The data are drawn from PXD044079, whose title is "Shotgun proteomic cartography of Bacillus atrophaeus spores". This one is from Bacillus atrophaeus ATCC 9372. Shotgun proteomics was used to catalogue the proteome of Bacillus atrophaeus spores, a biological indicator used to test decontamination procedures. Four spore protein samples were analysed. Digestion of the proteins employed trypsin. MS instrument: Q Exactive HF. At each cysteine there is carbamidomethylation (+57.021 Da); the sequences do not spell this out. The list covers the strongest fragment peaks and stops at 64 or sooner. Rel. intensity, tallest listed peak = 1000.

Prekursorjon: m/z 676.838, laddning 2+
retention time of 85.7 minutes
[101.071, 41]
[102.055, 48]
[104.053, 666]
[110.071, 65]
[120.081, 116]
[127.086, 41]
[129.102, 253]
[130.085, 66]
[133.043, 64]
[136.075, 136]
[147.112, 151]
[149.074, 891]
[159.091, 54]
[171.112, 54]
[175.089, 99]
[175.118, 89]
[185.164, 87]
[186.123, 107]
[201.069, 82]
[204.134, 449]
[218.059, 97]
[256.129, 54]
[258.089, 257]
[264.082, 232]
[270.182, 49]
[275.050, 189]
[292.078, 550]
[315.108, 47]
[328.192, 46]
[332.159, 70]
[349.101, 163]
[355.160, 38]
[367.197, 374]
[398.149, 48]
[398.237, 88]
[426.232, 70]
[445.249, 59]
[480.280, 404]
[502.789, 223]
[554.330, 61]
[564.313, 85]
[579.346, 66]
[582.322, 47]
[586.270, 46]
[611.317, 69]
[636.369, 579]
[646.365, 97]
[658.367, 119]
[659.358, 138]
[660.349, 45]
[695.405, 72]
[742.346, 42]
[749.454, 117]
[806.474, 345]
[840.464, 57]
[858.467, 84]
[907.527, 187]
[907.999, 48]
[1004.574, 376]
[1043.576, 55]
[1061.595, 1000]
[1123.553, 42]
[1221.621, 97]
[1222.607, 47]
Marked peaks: 1061.60 is y11, 104.05 is imm M, 636.37 is y6, 292.08 is b2, 204.13 is y2, 480.28 is y4, 1004.57 is y10, 367.20 is y3, 806.47 is y8, 129.10 is y1-H2O, 264.08 is a2, 502.79 is y10^2+, 907.53 is y9, 349.10 is b3, 147.11 is y1, 136.08 is imm Y, 749.45 is y7, 186.12 is y2-H2O, 218.06 is internal CG, 1221.62 is y12, 426.23 is internal PTGIG, 611.32 is y12^2+, 130.09 is y1-NH3, 579.35 is y5, 133.04 is imm C(cam), 1043.58 is y11-H2O, 256.13 is internal GPT, 171.11 is internal GI, 270.18 is internal IGV, 315.11 is internal CGP
Rank 1: MCGPTGIGVLYGK
Probability correct: 0.99
Molecular formula: C59H97N15O17S2
Calculated monoisotopic mass: 1351.6628 Da
Species: Bacillus atrophaeus